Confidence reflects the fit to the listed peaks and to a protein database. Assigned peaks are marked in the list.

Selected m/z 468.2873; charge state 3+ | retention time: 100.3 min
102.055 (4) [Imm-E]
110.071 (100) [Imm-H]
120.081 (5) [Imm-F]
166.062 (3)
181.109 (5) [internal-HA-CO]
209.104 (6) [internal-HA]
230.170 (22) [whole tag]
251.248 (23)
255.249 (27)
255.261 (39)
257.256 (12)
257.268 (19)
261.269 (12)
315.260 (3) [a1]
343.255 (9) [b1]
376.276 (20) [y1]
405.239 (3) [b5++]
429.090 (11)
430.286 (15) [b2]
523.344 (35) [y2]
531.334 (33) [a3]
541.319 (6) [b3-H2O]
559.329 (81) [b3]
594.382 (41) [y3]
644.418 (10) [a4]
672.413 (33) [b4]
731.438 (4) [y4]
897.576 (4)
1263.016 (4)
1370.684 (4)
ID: (tmt)-LSELHAFK(tmt), 0.99
Modified residues: a TMT 6/10/11-plex tag on the N-terminus and a TMT 6/10/11-plex tag on K8; Elemental formula: C60[13C]8H109N13[15N]2O16; Calculated monoisotopic mass: 1401.8386 Da; Precursor mass error: +1.1 ppm; Precursor neutral mass: 1401.840 Da

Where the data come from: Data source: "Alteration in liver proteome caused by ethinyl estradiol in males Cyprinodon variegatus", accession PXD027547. Origin (species): Cyprinodon variegatus. Recorded for this sample: run type: fraction series; material: liver; sex: male; TMT mix: 5 ethinyl estradiol 100 ng/L pools and 5 solvent control (DMSO) pools; time: 7 days exposure. Peptides were generated by digestion with trypsin. MS instrument: LTQ Orbitrap Elite.